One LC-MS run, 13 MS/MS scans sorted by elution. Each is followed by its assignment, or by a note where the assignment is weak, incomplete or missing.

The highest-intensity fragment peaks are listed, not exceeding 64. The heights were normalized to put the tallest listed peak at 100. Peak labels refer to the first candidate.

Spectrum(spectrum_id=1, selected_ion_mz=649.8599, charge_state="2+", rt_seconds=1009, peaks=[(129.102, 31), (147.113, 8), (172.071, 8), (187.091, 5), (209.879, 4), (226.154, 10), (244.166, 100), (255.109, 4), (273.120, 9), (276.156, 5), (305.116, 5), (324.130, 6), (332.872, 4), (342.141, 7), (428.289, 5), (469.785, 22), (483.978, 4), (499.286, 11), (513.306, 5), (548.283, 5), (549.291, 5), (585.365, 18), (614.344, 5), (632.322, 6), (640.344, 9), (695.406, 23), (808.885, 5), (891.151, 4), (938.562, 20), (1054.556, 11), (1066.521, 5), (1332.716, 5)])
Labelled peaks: 147.113 = y_1+ | 244.166 = y_2+ | 428.289 = y_4+ | 614.344 = y_6+ | 938.562 = y_9+ | 469.785 = y_9++ | 513.306 = y_10++ | 172.071 = b_2+ | 273.120 = b_3+ | 1054.556 = b_11+ | 129.102 = y_1-H2O+ | 226.154 = y_2-H2O+ | 255.109 = b_3-H2O+ | 342.141 = b_4-H2O+ | 640.344 = parent-H2O++
Best hit: GNTSPVKGEALPK with an M+1 precursor (confidence 99%)

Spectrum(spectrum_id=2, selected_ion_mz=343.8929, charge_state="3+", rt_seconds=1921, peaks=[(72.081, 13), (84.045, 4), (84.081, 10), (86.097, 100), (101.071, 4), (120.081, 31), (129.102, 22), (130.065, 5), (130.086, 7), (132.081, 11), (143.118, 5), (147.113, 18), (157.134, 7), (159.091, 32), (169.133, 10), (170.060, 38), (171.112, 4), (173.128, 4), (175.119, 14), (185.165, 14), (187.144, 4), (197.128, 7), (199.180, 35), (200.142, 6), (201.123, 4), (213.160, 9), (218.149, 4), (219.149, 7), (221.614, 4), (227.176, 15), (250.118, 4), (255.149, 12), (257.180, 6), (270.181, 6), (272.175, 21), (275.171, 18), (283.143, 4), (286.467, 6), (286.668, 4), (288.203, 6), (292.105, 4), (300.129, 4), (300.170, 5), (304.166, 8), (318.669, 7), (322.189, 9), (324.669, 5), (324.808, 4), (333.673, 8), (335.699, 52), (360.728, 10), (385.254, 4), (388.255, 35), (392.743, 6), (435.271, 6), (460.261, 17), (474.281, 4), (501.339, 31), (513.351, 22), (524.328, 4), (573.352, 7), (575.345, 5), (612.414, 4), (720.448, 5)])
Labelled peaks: 147.113 = y_1+ | 513.351 = y_4+ | 257.180 = y_4++ | 612.414 = y_5+ | 171.112 = b_2+ | 270.181 = b_3+ | 129.102 = y_1-H2O+ | 130.086 = y_1-NH3+ | 200.142 = y_3-NH3++ | 143.118 = a_2+ | 304.166 = internal-GVF | 72.081 = Imm-V | 84.081 = Imm-K-NH3 | 86.097 = Imm-L/I | 120.081 = Imm-F
Best hit: LGVFVPLRK with an M+1 precursor (confidence 70%); alternatively something unlisted (confidence 30%)

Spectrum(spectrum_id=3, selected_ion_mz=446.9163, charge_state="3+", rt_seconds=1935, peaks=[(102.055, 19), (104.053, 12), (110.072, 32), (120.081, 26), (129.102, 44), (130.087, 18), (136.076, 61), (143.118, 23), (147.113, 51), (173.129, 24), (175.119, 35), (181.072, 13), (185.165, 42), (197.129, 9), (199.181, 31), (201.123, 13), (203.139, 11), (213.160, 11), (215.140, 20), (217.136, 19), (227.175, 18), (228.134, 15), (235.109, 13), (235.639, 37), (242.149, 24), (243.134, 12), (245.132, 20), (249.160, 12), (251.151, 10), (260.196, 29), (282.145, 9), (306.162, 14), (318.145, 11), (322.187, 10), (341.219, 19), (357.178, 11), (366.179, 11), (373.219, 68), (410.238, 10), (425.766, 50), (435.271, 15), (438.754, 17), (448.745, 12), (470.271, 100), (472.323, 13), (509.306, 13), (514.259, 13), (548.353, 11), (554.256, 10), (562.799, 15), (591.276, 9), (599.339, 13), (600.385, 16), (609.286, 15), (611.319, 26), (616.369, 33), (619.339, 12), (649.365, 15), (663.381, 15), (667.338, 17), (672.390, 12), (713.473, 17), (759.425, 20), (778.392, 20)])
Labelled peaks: 147.113 = y_1+ | 514.259 = y_4+ | 611.319 = y_5+ | 306.162 = y_5++ | 245.132 = b_2+ | 373.219 = b_3+ | 470.271 = b_4+ | 235.639 = b_4++ | 129.102 = y_1-H2O+ | 130.087 = y_1-NH3+ | 217.136 = a_2+ | 318.145 = internal-PGY | 104.053 = Imm-M | 120.081 = Imm-F | 136.076 = Imm-Y
Best hit: MLKPASVPGYFK with an M+1 precursor (confidence 95%)

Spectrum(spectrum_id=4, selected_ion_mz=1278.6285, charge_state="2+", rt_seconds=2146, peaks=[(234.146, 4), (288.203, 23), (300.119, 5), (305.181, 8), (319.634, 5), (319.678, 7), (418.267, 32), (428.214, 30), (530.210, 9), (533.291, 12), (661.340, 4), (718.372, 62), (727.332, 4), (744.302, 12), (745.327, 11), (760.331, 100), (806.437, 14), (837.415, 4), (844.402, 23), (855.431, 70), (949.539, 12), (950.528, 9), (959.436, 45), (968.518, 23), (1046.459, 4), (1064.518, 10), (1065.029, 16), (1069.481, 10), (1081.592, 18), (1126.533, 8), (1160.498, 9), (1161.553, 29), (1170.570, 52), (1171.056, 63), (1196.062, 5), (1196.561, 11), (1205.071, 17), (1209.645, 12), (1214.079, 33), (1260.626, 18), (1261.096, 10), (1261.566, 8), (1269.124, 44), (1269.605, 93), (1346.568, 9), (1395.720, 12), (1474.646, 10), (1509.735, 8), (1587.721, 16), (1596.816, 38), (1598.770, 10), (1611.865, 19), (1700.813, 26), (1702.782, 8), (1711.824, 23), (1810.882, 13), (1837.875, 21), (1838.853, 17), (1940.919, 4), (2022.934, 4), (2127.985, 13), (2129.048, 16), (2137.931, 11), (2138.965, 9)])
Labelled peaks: 234.146 = y_2+ | 305.181 = y_3+ | 418.267 = y_4+ | 533.291 = y_5+ | 661.340 = y_6+ | 718.372 = y_7+ | 855.431 = y_8+ | 968.518 = y_9+ | 1081.592 = y_10+ | 1209.645 = y_11+ | 1395.720 = y_12+ | 1596.816 = y_14+ | 1711.824 = y_15+ | 1810.882 = y_16+ | 1064.518 = y_19++ | 1170.570 = y_21++ | 1214.079 = y_22++ | 428.214 = b_4+ | 745.327 = b_7+ | 844.402 = b_8+ | 959.436 = b_9+ | 1046.459 = b_10+ | 1160.498 = b_11+ | 1346.568 = b_12+ | 1474.646 = b_13+ | 1587.721 = b_14+ | 1700.813 = b_15+ | 1837.875 = b_16+ | 2022.934 = b_18+ | 1069.481 = b_19++ | 1161.553 = b_21++ | 1205.071 = b_22++ | 837.415 = y_8-H2O+ | 727.332 = b_7-H2O+ | 1196.062 = b_22-H2O++ | 1196.561 = b_22-NH3++ | 1269.124 = parent-H2O++ | 1269.605 = parent-NH3++ | 300.119 = internal-SPD | 530.210 = internal-PDSTE | 1065.029 = y_19++ M+1
Best hit: KSPDSTEVDSNWQLIHGQDLASK with an M+1 precursor (confidence 99%)

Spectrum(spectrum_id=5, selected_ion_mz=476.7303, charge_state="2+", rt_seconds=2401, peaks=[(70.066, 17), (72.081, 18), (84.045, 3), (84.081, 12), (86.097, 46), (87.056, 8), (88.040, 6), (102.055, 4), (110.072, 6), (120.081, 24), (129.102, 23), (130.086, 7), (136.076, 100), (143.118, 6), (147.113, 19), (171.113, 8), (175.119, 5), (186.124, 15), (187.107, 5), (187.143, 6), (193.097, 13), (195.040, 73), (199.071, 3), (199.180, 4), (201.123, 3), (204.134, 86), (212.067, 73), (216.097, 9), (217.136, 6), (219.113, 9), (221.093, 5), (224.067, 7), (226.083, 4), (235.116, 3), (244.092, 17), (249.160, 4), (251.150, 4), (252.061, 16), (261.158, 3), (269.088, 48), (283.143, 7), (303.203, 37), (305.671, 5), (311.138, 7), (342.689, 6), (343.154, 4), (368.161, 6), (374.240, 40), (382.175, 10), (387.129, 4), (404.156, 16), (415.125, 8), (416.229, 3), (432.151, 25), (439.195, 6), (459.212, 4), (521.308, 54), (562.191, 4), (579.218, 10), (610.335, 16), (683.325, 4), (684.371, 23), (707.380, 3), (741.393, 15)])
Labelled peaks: 147.113 = y_1+ | 204.134 = y_2+ | 303.203 = y_3+ | 374.240 = y_4+ | 521.308 = y_5+ | 261.158 = y_5++ | 684.371 = y_6+ | 342.689 = y_6++ | 741.393 = y_7+ | 212.067 = b_2+ | 269.088 = b_3+ | 432.151 = b_4+ | 579.218 = b_5+ | 129.102 = y_1-H2O+ | 130.086 = y_1-NH3+ | 186.124 = y_2-H2O+ | 187.107 = y_2-NH3+ | 195.040 = b_2-NH3+ | 252.061 = b_3-NH3+ | 415.125 = b_4-NH3+ | 562.191 = b_5-NH3+ | 404.156 = a_4+ | 143.118 = internal-AV-CO | 171.113 = internal-AV | 193.097 = internal-GY-CO | 219.113 = internal-FA | 221.093 = internal-GY | 283.143 = internal-YF-CO | 311.138 = internal-YF | 368.161 = internal-GYF | 382.175 = internal-YFA | 439.195 = internal-GYFA | 72.081 = Imm-V | 84.081 = Imm-K-NH3 | 87.056 = Imm-N | 120.081 = Imm-F | 136.076 = Imm-Y
Best hit: N[Ammonia-loss]NGYFAVGK (confidence 35%); alternatively NN[Ammonia-loss]GYFAVGK (confidence 35%); alternatively something unlisted (confidence 30%)
Too few site-determining ions to place the modification firmly.

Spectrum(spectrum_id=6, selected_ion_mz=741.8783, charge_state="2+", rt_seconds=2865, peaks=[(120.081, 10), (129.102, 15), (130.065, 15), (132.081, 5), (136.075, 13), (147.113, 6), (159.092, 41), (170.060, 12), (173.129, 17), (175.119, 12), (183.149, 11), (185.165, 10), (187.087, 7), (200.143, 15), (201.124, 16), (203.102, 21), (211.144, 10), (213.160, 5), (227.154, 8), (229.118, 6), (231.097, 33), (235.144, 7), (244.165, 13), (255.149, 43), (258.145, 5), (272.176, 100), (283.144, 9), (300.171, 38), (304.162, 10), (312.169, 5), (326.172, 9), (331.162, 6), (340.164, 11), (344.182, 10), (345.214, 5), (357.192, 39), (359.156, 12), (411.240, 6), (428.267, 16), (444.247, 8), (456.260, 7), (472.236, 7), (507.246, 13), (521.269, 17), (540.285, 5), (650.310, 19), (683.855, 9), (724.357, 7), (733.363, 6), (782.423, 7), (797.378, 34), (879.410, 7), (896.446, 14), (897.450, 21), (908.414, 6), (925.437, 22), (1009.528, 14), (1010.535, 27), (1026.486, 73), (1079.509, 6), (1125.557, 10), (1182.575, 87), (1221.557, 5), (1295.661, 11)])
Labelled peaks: 175.119 = y_1+ | 521.269 = y_5+ | 650.310 = y_6+ | 797.378 = y_7+ | 925.437 = y_8+ | 1026.486 = y_9+ | 1125.557 = y_10+ | 1182.575 = y_11+ | 1295.661 = y_12+ | 300.171 = b_2+ | 357.192 = b_3+ | 456.260 = b_4+ | 908.414 = y_8-NH3+ | 272.176 = a_2+ | 428.267 = a_4+ | 173.129 = internal-VT-CO | 201.124 = internal-VT | 258.145 = internal-GVT | 120.081 = Imm-F | 159.092 = Imm-W
Best hit: WLGVTQFESTSAR with an M+1 precursor (confidence 99%)

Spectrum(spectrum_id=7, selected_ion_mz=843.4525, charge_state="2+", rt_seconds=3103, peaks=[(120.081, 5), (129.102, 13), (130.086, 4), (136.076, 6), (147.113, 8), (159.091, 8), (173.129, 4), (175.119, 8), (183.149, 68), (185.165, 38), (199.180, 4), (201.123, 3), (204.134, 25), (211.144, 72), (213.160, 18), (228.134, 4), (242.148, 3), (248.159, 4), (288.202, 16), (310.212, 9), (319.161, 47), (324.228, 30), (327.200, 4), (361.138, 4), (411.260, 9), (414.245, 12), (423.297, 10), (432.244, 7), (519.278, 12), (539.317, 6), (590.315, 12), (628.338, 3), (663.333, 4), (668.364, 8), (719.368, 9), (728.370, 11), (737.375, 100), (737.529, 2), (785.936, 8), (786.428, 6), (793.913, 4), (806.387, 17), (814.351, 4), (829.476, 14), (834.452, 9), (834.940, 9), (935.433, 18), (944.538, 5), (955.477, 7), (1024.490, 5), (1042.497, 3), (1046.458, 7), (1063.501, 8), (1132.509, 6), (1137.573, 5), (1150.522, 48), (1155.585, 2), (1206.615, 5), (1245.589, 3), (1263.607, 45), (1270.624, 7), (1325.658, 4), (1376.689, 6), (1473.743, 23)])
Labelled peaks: 147.113 = y_1+ | 204.134 = y_2+ | 319.161 = y_3+ | 432.244 = y_4+ | 519.278 = y_5+ | 590.315 = y_6+ | 806.387 = y_8+ | 935.433 = y_9+ | 1150.522 = y_11+ | 1263.607 = y_12+ | 1376.689 = y_13+ | 1473.743 = y_14+ | 737.375 = y_14++ | 793.913 = y_15++ | 213.160 = b_2+ | 310.212 = b_3+ | 423.297 = b_4+ | 129.102 = y_1-H2O+ | 130.086 = y_1-NH3+ | 1046.458 = y_10-NH3+ | 1132.509 = y_11-H2O+ | 1245.589 = y_12-H2O+ | 728.370 = y_14-H2O++ | 185.165 = a_2+ | 834.452 = parent-H2O++ | 834.940 = parent-NH3++ | 173.129 = internal-LS-CO | 183.149 = internal-IP-CO | 201.123 = internal-LS | 211.144 = internal-IP | 324.228 = internal-IPI | 411.260 = internal-PILS | 539.317 = internal-PILSQ | 668.364 = internal-PILSQE
Best hit: VIPILSQESEASIN[Deamidated]GK (confidence 99%)

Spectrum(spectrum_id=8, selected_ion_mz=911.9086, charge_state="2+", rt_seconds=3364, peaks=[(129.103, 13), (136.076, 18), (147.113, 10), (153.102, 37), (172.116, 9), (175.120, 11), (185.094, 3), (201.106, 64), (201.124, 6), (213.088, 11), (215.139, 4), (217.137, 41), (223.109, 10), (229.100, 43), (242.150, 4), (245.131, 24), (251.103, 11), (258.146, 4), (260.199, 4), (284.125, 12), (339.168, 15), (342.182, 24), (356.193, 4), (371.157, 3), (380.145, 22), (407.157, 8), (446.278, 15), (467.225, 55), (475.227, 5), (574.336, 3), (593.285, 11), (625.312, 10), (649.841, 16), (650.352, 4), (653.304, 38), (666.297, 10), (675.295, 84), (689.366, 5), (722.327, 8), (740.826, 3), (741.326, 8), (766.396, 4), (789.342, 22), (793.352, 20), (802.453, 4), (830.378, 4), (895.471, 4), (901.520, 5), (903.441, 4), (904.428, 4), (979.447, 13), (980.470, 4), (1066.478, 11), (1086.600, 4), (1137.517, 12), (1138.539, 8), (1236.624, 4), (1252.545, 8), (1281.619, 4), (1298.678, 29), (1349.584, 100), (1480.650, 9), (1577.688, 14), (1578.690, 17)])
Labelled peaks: 147.113 = y_1+ | 593.285 = y_5+ | 722.327 = y_6+ | 793.352 = y_7+ | 979.447 = y_8+ | 1066.478 = y_9+ | 1137.517 = y_10+ | 1252.545 = y_11+ | 1349.584 = y_12+ | 675.295 = y_12++ | 1480.650 = y_13+ | 740.826 = y_13++ | 1577.688 = y_14+ | 789.342 = y_14++ | 245.131 = b_2+ | 342.182 = b_3+ | 129.103 = y_1-H2O+ | 258.146 = y_2-H2O+ | 666.297 = y_12-H2O++ | 217.137 = a_2+ | 185.094 = internal-PD-CO | 201.106 = internal-PM-CO | 213.088 = internal-PD | 229.100 = internal-PM | 284.125 = internal-PDA | 371.157 = internal-PDAS | 741.326 = y_13++ M+1 | 1578.690 = y_14+ M+1
Best hit: MLPMPDASWAESETEK with an M+1 precursor (confidence 99%)

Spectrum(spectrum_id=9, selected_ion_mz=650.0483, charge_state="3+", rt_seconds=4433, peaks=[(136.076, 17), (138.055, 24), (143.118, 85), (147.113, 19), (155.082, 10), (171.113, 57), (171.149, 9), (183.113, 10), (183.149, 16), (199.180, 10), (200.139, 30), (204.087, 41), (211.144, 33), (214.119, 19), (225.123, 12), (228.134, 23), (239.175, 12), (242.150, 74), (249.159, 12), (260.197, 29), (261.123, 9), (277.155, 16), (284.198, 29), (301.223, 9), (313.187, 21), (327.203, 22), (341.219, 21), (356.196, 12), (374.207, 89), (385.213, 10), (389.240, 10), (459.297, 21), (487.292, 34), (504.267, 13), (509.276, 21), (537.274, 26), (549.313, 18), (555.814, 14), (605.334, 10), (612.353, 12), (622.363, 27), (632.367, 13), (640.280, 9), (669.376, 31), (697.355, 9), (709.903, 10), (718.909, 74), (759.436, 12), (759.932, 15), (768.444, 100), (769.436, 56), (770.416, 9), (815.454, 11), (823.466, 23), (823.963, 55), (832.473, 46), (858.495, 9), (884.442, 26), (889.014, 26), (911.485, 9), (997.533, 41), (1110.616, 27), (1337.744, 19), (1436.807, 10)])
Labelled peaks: 147.113 = y_1+ | 260.197 = y_2+ | 389.240 = y_3+ | 504.267 = y_4+ | 632.367 = y_5+ | 385.213 = y_6++ | 884.442 = y_7+ | 997.533 = y_8+ | 1110.616 = y_9+ | 555.814 = y_9++ | 612.353 = y_10++ | 1337.744 = y_11+ | 669.376 = y_11++ | 1436.807 = y_12+ | 718.909 = y_12++ | 768.444 = y_13++ | 832.473 = y_14++ | 889.014 = y_15++ | 171.113 = b_2+ | 284.198 = b_3+ | 709.903 = y_12-H2O++ | 759.436 = y_13-H2O++ | 759.932 = y_13-NH3++ | 823.466 = y_14-H2O++ | 823.963 = y_14-NH3++ | 143.118 = a_2+ | 200.139 = internal-QV-CO | 214.119 = internal-VN | 228.134 = internal-QV | 242.150 = internal-LQ | 313.187 = internal-VVN | 327.203 = internal-QVV | 341.219 = internal-LQV
Best hit: GLLQVVNLLLDHKDELK with an M+1 precursor (confidence 99%)

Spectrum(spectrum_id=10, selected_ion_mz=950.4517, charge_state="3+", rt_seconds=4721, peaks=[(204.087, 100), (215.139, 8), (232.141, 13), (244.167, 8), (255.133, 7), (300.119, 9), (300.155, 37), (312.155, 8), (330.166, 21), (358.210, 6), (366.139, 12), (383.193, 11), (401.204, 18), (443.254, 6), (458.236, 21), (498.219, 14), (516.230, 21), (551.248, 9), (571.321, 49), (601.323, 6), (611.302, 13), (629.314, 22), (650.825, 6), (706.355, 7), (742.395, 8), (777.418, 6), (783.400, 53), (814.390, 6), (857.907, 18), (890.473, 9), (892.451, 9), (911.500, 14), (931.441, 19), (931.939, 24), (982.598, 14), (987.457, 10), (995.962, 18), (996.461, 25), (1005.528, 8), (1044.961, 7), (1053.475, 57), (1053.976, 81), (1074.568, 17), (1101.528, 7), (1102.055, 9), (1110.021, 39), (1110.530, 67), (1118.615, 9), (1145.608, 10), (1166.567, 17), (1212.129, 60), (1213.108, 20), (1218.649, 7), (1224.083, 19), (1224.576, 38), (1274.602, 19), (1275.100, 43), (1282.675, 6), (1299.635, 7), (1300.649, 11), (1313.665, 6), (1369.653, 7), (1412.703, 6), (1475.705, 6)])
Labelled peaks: 232.141 = y_2+ | 458.236 = y_4+ | 571.321 = y_5+ | 783.400 = y_7+ | 911.500 = y_8+ | 1074.568 = y_9+ | 706.355 = y_12++ | 814.390 = y_14++ | 857.907 = y_15++ | 931.441 = y_16++ | 995.962 = y_17++ | 1053.475 = y_18++ | 1110.021 = y_19++ | 1166.567 = y_20++ | 1224.083 = y_21++ | 1274.602 = y_22++ | 300.155 = b_3+ | 401.204 = b_4+ | 516.230 = b_5+ | 629.314 = b_6+ | 742.395 = b_7+ | 987.457 = y_17-NH3++ | 1044.961 = y_18-NH3++ | 383.193 = b_4-H2O+ | 498.219 = b_5-H2O+ | 611.302 = b_6-H2O+ | 601.323 = a_6+ | 215.139 = internal-LT | 312.155 = internal-LTD-H2O | 330.166 = internal-LTD | 443.254 = internal-LTDL | 931.939 = y_16++ M+1 | 996.461 = y_17++ M+1 | 1053.976 = y_18++ M+1 | 1110.530 = y_19++ M+1 | 1224.576 = y_21++ M+1 | 1275.100 = y_22++ M+1
Best hit: DALTDLLDEFSTDEHAYKPDLPEGR with an M+2 precursor (confidence 99%)

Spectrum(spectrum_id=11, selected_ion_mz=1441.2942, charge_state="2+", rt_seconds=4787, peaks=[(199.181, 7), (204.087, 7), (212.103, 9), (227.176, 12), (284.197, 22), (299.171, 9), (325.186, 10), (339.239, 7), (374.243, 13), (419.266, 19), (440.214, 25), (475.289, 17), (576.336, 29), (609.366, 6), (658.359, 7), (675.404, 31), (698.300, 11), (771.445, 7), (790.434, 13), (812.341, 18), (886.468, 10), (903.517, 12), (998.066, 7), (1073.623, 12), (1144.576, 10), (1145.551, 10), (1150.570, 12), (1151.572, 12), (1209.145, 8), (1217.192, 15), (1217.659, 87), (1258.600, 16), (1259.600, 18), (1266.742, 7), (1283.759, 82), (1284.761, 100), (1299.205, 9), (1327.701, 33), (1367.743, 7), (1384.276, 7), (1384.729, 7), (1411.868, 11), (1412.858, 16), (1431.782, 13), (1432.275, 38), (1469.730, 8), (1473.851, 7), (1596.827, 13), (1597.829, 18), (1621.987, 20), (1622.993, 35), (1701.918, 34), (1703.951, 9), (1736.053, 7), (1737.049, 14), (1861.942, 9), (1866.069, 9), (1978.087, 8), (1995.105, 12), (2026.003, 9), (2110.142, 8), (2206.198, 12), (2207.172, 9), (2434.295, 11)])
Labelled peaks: 374.243 = y_3+ | 475.289 = y_4+ | 576.336 = y_5+ | 675.404 = y_6+ | 790.434 = y_7+ | 903.517 = y_8+ | 1073.623 = y_10+ | 1283.759 = y_12+ | 1411.868 = y_13+ | 1621.987 = y_15+ | 1737.049 = y_16+ | 1866.069 = y_17+ | 1995.105 = y_18+ | 998.066 = y_18++ | 2110.142 = y_19+ | 2434.295 = y_22+ | 1217.659 = y_22++ | 1299.205 = y_23++ | 1327.701 = y_24++ | 227.176 = b_2+ | 284.197 = b_3+ | 658.359 = b_6+ | 771.445 = b_7+ | 886.468 = b_8+ | 1259.600 = b_11+ | 1469.730 = b_13+ | 1597.829 = b_14+ | 1978.087 = b_18+ | 2206.198 = b_20+ | 1367.743 = b_25++ | 1266.742 = y_12-NH3+ | 1209.145 = y_22-NH3++ | 199.181 = a_2+ | 1431.782 = parent-H2O++ | 1432.275 = parent-NH3++ | 212.103 = internal-PN | 325.186 = internal-PNL | 339.239 = internal-PLK | 440.214 = internal-PNLD | 609.366 = internal-PLGILD | 698.300 = internal-PNLDEE | 1284.761 = y_12+ M+1 | 1622.993 = y_15+ M+1
Best hit: LLGYPNLDEEN[Deamidated]PLKPLGILDVTTNIK with an M+1 precursor (confidence 90%)

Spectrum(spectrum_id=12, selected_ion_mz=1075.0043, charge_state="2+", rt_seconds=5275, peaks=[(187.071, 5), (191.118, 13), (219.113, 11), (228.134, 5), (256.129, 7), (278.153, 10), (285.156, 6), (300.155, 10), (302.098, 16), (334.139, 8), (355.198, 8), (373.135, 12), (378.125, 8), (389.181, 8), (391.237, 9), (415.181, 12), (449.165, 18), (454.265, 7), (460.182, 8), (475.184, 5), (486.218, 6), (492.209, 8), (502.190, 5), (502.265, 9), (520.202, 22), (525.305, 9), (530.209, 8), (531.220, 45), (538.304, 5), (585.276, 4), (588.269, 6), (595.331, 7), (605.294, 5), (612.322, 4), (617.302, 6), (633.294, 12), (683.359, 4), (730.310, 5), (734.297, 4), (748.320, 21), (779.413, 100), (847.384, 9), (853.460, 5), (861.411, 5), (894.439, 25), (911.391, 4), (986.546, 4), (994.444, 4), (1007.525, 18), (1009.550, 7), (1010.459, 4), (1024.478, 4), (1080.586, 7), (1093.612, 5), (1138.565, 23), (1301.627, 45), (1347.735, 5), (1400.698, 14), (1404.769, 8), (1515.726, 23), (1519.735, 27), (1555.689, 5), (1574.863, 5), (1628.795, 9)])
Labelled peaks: 278.153 = y_2+ | 391.237 = y_3+ | 538.304 = y_4+ | 595.331 = y_5+ | 779.413 = y_7+ | 894.439 = y_8+ | 1007.525 = y_9+ | 1138.565 = y_10+ | 1301.627 = y_11+ | 1400.698 = y_12+ | 1515.726 = y_13+ | 1628.795 = y_14+ | 219.113 = b_2+ | 334.139 = b_3+ | 449.165 = b_4+ | 520.202 = b_5+ | 633.294 = b_6+ | 748.320 = b_7+ | 847.384 = b_8+ | 1010.459 = b_9+ | 502.190 = b_5-H2O+ | 730.310 = b_7-H2O+ | 191.118 = a_2+ | 492.209 = a_5+ | 605.294 = a_6+ | 187.071 = internal-DA | 300.155 = internal-DAL | 302.098 = internal-DDA | 389.181 = internal-PSGF | 415.181 = internal-DDAL | 502.265 = internal-PSGFI
Best hit: AFDDALDVYMLDPSGFIMK with an M+1 precursor (confidence 99%)

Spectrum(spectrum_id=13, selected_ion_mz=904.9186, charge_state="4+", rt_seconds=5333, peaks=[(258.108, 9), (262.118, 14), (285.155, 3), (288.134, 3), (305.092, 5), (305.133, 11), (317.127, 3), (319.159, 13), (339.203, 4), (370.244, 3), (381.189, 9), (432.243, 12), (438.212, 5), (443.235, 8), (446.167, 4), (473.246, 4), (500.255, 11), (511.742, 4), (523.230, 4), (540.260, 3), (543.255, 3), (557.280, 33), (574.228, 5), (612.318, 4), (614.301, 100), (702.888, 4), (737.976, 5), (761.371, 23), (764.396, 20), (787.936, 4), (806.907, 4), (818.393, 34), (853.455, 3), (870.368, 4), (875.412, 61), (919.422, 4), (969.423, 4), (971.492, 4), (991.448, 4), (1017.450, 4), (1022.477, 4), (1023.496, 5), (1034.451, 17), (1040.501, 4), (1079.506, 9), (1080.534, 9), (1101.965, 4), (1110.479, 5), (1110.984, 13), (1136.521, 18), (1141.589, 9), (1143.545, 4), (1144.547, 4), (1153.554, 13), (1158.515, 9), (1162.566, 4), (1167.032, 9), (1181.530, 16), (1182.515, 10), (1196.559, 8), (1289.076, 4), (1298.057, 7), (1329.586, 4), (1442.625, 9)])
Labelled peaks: 443.235 = y_5+ | 500.255 = y_6+ | 557.280 = y_7+ | 614.301 = y_8+ | 761.371 = y_9+ | 381.189 = y_9++ | 818.393 = y_10+ | 875.412 = y_11+ | 438.212 = y_11++ | 1022.477 = y_12+ | 511.742 = y_12++ | 1079.506 = y_13+ | 540.260 = y_13++ | 1136.521 = y_14+ | 317.127 = b_3+ | 446.167 = b_4+ | 574.228 = b_6+ | 1110.479 = b_23++ | 1167.032 = b_24++ | 1101.965 = b_23-NH3++ | 1158.515 = b_24-NH3++ | 1289.076 = b_27-NH3++ | 258.108 = internal-QE | 262.118 = internal-GFG | 285.155 = internal-GGGL | 1110.984 = b_23++ M+1
Best hit: GMQEGASDGFGGEDLLSHLFGGGLFGGFGGFGGGGGGPR with an M+1 precursor (confidence 90%)

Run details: This sample is of Psylliodes chrysocephalus origin. The study asks whether the microRNA pathway regulates obligatory summer dormancy (aestivation) in the cabbage stem flea beetle. Female adults fed dsRNA against Dicer-1 and Drosha, or control dsRNA against GFP, were sampled before aestivation (5 days) and during aestivation (15 days), with controls also at 30 days. Whole-body proteomes were compared by label-free quantification. Recorded for this sample: material: whole body, adult females (pool of 4). Protease: trypsin. The mass spectrometer used was Q Exactive, with HCD as the fragmentation method.